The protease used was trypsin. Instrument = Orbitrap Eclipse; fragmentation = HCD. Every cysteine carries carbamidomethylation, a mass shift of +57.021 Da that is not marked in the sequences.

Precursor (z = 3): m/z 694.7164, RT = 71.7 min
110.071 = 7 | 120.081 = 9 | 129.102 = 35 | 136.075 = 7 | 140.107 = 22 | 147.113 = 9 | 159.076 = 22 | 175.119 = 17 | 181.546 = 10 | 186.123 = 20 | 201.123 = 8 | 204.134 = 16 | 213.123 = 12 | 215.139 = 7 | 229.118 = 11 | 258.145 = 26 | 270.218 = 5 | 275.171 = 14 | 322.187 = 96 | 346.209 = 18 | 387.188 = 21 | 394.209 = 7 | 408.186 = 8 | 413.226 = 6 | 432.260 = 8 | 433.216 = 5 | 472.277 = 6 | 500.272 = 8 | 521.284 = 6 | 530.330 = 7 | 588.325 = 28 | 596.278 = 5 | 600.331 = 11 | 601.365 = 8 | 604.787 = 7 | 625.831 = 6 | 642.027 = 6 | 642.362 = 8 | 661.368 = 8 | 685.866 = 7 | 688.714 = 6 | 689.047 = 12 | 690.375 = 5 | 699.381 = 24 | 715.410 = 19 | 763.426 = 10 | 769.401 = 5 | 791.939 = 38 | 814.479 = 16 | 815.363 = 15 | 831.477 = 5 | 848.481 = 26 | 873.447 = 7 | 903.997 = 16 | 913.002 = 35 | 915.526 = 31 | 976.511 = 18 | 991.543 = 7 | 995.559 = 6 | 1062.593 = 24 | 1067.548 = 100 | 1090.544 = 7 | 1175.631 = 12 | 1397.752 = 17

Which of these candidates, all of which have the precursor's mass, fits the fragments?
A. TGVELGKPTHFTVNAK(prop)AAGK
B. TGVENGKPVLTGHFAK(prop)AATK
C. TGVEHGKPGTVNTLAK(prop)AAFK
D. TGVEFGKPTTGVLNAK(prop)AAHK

Choice A (TGVELGKPTHFTVNAK(prop)AAGK).

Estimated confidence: 90%
What each peak is:
ion	m/z
y15++	791.94
y1-H2O	129.10
y17++	913.00
y9	915.53
b3	258.15
y16++	848.48
y13++	699.38
y10	1062.59
b2	159.08
b4	387.19
y2-H2O	186.12
y7	715.41
y4	346.21
y13	1397.75
y2	204.13
y17-H2O++	904.00
y8	814.48
y3	275.17
precursor-NH3+++	689.05
y11++	600.33
VE internal	229.12
y14++	763.43
immonium F	120.08
y1	147.11
b5	500.27
y18+++ iso1	642.36
TV internal	201.12
y6	601.37
y5	530.33
immonium H	110.07
y18+++	642.03
precursor-H2O+++	688.71
a5	472.28
b12-H2O++	625.83
y13-H2O++	690.38